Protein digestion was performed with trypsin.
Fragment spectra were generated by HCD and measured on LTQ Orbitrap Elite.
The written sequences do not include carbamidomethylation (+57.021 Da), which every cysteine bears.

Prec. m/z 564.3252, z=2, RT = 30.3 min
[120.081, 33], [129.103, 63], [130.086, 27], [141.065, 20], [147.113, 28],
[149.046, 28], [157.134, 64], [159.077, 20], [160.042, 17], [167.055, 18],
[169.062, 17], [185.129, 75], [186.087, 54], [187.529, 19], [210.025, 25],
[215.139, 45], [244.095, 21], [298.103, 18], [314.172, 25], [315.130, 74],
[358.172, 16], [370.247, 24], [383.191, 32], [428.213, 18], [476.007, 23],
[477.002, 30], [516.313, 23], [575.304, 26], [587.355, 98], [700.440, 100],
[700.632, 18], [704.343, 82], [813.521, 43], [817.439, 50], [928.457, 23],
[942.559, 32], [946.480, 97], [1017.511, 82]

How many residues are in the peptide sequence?
Its length is 10 residues.

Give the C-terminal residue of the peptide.
K, that is, lysine.

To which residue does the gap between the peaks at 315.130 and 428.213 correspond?
That is a gap of 113.083, so it matches leucine or isoleucine (L/I) (residue mass 113.084).

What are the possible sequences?
ANELLAQQLK
Conf.: 99%

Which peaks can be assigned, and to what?
147.113 [y1] | 516.313 [y4] | 587.355 [y5] | 700.440 [y6] | 813.521 [y7] | 942.559 [y8] | 186.087 [b2] | 315.130 [b3] | 428.213 [b4] | 129.103 [y1-H2O] | 130.086 [y1-NH3] | 370.247 [y3-H2O] | 169.062 [b2-NH3] | 298.103 [b3-NH3]